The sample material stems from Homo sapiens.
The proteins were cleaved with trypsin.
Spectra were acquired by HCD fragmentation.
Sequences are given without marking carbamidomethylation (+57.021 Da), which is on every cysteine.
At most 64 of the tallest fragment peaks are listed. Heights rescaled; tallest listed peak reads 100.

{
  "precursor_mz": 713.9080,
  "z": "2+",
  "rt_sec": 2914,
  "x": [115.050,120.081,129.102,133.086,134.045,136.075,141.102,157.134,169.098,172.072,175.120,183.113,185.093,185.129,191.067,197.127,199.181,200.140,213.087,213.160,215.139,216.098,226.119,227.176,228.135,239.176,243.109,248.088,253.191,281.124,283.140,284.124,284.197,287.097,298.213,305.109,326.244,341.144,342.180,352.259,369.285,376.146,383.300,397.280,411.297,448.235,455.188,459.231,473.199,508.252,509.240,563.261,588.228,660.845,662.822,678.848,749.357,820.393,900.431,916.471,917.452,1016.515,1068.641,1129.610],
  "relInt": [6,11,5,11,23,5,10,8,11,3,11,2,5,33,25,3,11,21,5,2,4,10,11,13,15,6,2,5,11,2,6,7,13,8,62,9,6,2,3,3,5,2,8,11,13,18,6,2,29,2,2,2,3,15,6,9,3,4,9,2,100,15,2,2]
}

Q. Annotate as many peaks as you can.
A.
175.120,y1
448.235,y3
563.261,y4
749.357,y6
820.393,y7
917.452,y8
459.231,y8²⁺
1016.515,y9
1129.610,y10
185.129,b2
298.213,b3
411.297,b4
900.431,y8-NH3
157.134,a2
383.300,a4
141.102,PA-CO internal
169.098,PA internal
197.127,VP internal
199.181,LL-CO internal
213.160,LV internal
227.176,LL internal
326.244,LLV internal

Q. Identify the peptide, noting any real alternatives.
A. ALLLVPASVN(deam)CLR
Confidence: 99%
Not ruled out: n/a

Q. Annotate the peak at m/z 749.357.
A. The peak at m/z 749.357 is the ion y6, which here means the last 6 residues (SVNCLR), charge 1+.